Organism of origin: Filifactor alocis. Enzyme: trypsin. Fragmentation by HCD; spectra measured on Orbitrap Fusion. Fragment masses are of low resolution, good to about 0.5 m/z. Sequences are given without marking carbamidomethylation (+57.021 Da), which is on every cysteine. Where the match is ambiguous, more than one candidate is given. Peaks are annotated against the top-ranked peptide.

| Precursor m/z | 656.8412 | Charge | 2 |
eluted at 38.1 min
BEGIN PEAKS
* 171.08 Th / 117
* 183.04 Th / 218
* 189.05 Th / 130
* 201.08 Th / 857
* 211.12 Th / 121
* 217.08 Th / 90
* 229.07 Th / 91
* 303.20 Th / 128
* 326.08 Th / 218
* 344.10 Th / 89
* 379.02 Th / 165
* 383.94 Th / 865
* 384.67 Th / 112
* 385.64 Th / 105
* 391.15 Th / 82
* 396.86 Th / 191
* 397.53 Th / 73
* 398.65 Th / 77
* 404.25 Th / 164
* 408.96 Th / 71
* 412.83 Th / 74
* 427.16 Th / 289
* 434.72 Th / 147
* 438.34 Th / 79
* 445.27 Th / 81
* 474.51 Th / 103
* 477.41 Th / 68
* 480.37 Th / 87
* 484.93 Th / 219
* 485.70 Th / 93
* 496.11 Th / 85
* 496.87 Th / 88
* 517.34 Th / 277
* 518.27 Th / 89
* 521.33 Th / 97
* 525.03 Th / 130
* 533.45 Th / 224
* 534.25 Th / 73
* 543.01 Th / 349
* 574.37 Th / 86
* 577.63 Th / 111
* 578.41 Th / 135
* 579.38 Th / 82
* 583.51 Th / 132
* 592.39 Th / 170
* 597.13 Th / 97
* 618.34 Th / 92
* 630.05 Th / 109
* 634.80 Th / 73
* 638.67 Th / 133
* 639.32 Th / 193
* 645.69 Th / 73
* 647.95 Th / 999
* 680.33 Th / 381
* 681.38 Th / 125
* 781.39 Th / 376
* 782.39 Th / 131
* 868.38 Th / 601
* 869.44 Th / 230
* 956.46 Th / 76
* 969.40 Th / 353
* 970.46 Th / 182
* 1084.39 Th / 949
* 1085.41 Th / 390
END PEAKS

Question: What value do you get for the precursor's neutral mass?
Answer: Neutral mass = 2 × (m/z − 1.00728) = 1311.668 Da.

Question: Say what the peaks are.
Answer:
parent-H2O 2+	647.95
y9	1084.39
a2	201.08
y7	868.38
y9 13C	1085.41
y5	680.33
y6	781.39
y8	969.40
y9 2+	543.01
b4-H2O	427.16
y4	517.34
y7 13C	869.44
b3-H2O	326.08
y8 13C	970.46
y10 2+	592.39
y3	404.25
y7 2+	434.72
y6 13C	782.39
y2	303.20
y5 13C	681.38
b2-H2O	211.12
b2	229.07
y4 13C	518.27
b3	344.10
y6 2+	391.15
b4	445.27

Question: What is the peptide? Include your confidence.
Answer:
- EVDTSTYLTRK | 99%

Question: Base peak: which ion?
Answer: That's parent-H2O 2+ at m/z 647.95, in other words the whole peptide after loss of water.